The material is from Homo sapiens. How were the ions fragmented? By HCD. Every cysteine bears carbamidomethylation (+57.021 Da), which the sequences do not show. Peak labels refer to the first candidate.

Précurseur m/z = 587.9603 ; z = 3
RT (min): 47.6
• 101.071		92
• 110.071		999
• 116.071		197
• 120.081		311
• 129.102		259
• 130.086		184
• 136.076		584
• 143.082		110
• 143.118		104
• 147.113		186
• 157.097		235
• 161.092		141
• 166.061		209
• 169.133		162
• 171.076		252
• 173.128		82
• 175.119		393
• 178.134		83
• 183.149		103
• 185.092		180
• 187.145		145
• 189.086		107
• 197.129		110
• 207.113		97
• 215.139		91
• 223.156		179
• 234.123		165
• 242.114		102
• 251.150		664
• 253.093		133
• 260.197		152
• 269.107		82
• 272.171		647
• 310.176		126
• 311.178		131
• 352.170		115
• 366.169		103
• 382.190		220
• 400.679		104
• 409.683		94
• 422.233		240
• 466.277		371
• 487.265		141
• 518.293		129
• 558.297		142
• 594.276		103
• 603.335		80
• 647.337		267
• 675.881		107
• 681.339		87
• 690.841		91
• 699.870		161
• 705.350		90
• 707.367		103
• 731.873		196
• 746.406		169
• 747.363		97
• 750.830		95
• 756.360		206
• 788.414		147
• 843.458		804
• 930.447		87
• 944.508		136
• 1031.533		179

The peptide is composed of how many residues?
Its length is 15 residues.

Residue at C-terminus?
Arginine, R.

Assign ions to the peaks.
175.119 (y1); 518.293 (y4); 647.337 (y5); 746.406 (y6); 843.458 (y7); 422.233 (y7 2+); 944.508 (y8); 1031.533 (y9); 690.841 (y12 2+); 756.360 (y13 2+); 251.150 (b2); 382.190 (b3); 594.276 (b5); 366.169 (b6 2+); 409.683 (b7 2+); 747.363 (y13-H2O 2+); 400.679 (b7-H2O 2+); 223.156 (a2); 161.092 (int(ST-CO)); 169.133 (int(PV-CO)); 171.076 (int(ST-H2O)); 187.145 (int(TL-CO)); 189.086 (int(ST)); 197.129 (int(PV)); 215.139 (int(TL)); 253.093 (int(DH)); 269.107 (int(HM)); 110.071 (imm. H)

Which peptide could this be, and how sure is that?
- LHMPDHSTPVEETLR	0.99

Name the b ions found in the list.
b2, b3, b5, b6 and b7.